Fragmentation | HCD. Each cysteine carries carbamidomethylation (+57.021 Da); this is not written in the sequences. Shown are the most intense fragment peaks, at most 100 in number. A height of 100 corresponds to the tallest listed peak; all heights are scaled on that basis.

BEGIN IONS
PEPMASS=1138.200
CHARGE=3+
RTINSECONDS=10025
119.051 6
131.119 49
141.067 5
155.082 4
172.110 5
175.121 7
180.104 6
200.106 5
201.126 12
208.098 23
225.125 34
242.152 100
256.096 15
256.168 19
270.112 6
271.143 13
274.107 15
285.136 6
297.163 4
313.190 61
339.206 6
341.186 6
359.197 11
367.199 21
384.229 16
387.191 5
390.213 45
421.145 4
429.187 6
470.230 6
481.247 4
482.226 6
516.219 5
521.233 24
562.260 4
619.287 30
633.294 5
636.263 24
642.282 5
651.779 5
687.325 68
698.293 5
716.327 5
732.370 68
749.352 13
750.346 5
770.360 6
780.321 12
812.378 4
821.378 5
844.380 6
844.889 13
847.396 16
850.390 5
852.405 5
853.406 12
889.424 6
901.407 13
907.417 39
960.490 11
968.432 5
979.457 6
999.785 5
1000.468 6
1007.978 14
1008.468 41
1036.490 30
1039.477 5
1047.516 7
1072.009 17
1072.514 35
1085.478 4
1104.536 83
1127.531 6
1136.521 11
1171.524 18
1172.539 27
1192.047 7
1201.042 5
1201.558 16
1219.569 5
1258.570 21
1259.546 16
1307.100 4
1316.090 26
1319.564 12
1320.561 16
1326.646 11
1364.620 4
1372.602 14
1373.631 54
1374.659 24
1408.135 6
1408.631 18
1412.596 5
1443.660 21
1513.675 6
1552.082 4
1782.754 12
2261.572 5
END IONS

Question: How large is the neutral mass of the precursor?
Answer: 3411.578 Da, found by subtracting 1.00728 from the m/z and multiplying the difference by 3.

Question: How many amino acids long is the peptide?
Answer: Its length is 34 residues.

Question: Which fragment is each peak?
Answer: y1 +R 175.121 | y4 +SAG 390.213 | y6 +GD 562.260 | y7 +G 619.287 | y8 +L 732.370 | y9 +D 847.396 | y10 +L 960.490 | y11 +S 1047.516 | y12 +G 1104.536 | y13 +N[+0.9840] 1219.569 | y15 +PG 1373.631 | y15^2 687.325 | y19^2 901.407 | y20^2 +R 979.457 | y21^2 +G 1007.978 | y22^2 +G 1036.490 | y23^2 +A 1072.009 | y24^2 +E 1136.521 | y25^2 +E 1201.042 | y26^2 +D 1258.570 | y27^2 +D 1316.090 | y28^2 +L 1372.602 | y29^2 +A 1408.135 | y30^2 +A 1443.660 | y13-H2O 1201.558 | y14-NH3 1259.546 | y18-NH3^2 844.380 | y24-H2O^2 1127.531 | y25-H2O^2 1192.047 | internal PG 155.082 | internal QA-CO 172.110 | internal QA 200.106 | internal SL 201.126 | internal LQ 242.152 | internal DSA-H2O 256.096 | internal AAL 256.168 | internal PGN[+0.9840] 270.112 | internal QAA 271.143 | internal DSA 274.107 | internal LQA 313.190 | internal LQAA 384.229 | internal PAME 429.187 | y23^2+i 1072.514 | y29^2+i 1408.631

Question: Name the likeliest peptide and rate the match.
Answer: ERLQAALDDEEAGGRPAMEPGN[+0.9840]GSLDLGGDSAGR, firm, 99%

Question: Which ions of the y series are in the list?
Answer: y1, y4, y6, y7, y8, y9, y10, y11, y12, y13, y15, y19, y20, y21, y22, y23, y24, y25, y26, y27, y28, y29 and y30.

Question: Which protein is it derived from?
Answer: Heterogeneous nuclear ribonucleoprotein U (HNRNPU, Q00839), residues 36 to 69.

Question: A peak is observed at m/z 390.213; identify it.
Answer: The peak at m/z 390.213 belongs to y4, i.e. the last 4 residues (SAGR), charge 1+.